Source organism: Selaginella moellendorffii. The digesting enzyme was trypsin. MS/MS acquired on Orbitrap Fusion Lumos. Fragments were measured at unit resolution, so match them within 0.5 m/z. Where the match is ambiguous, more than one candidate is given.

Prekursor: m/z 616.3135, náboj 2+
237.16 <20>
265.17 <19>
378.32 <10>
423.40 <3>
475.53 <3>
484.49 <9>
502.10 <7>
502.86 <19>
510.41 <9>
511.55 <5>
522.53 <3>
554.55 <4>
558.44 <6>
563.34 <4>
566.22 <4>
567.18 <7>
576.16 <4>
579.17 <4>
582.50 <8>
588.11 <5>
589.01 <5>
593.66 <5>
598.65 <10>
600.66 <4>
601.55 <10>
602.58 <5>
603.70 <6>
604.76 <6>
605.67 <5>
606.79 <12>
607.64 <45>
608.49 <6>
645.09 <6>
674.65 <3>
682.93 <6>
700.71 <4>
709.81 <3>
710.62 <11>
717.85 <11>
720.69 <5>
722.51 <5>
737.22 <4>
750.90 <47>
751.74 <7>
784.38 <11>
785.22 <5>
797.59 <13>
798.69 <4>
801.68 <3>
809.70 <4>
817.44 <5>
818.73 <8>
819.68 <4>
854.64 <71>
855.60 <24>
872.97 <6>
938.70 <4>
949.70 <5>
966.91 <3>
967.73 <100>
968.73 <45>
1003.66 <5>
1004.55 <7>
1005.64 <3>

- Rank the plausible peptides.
  TYLGSSLSEFK 99%

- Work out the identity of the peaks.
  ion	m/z
y9	967.73
y8	854.64
parent-H2O^2	607.64
y9+i	968.73
y8+i	855.60
a2	237.16
b2	265.17
y7	797.59
y6	710.62
b3	378.32
y4	510.41
y9^2	484.49
b7	722.51
y9-H2O	949.70
b8	809.70
y7+i	798.69
b9	938.70
b5	522.53
y3	423.40

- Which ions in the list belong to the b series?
  b2, b3, b5, b7, b8 and b9.